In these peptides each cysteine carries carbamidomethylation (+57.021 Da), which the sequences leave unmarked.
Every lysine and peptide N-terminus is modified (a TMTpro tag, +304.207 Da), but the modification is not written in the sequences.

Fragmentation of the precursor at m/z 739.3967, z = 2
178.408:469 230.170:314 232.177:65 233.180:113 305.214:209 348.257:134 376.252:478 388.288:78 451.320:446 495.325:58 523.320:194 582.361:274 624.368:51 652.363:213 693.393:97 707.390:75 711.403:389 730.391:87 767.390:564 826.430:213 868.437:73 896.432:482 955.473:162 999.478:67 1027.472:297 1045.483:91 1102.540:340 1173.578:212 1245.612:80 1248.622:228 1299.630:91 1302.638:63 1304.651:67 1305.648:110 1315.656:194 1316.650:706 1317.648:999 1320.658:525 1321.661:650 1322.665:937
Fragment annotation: 305.21 (intact tag), 348.26 (a1+), 376.25 (b1+), 451.32 (y1+), 495.33 (a2+), 523.32 (b2+), 582.36 (y2+), 624.37 (a3+), 652.36 (b3+), 693.39 (y3-H2O+), 711.40 (y3+), 730.39 (p-H2O++), 767.39 (b4+), 826.43 (y4+), 868.44 (a5+), 896.43 (b5+), 955.47 (y5+), 999.48 (a6+), 1027.47 (b6+), 1102.54 (y6+)
Proposed peptide: AFEDEMK
Est. probability: 99%
Lower-ranked matches: none
Modifications: only the fixed ones
Explained intensity: 44%
Bonds covered: 6 of 6
Measured neutral mass: 1476.779 Da

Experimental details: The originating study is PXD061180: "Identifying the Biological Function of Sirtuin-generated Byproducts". Species of origin: Homo sapiens. Sample details: strain: HCT116; material: cell lysate; extract: soluble fraction after 48-58 °C heat gradient; multiplexed treatments: water control, O-acetyl-ADP-ribose, ADP-ribose, nicotinamide, NAD, AMP (1 mM each). Proteins were cut into peptides with trypsin. Mass spectrometer Orbitrap Fusion Lumos, fragmentation HCD.